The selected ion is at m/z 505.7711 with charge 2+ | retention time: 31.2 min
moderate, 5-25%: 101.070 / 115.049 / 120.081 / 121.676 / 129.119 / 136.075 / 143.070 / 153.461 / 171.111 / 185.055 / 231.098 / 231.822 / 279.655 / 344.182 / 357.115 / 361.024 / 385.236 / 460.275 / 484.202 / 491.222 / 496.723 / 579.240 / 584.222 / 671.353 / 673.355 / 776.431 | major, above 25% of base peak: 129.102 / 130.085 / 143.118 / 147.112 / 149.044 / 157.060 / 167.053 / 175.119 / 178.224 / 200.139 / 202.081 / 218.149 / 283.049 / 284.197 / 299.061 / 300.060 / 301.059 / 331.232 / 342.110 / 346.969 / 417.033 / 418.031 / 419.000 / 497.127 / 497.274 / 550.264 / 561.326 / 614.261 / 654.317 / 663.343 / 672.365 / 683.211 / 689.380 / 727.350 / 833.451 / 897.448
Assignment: IGLIEM[+15.9949]YR
P(correct): 99%
Other candidates: none in contention
Molecular formula: C45H75N11O13S; Theoretical neutral mass: 1009.5267 Da; Error: +1.0 ppm; Intensity explained: 28%; Precursor neutral mass: 1009.528 Da; Residues the ladder does not order: E5-M6
Interpreted peaks: 136.075 is immonium Y, 143.118 is a2, 171.111 is b2, 175.119 is y1, 284.197 is b3, 550.264 is y4-CH4SO, 614.261 is y4, 663.343 is y5-CH4SO, 673.355 is b6, 727.350 is y5, 776.431 is y6-CH4SO, 833.451 is y7-CH4SO, 897.448 is y7

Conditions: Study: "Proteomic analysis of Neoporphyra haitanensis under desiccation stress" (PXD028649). The sample material stems from Pyropia haitanensis. Sample conditions: material: thalli; treatment: desiccation to 5% relative water content. Cleavage enzyme: trypsin. MS2 spectra: HCD, acquired on Orbitrap Fusion Lumos.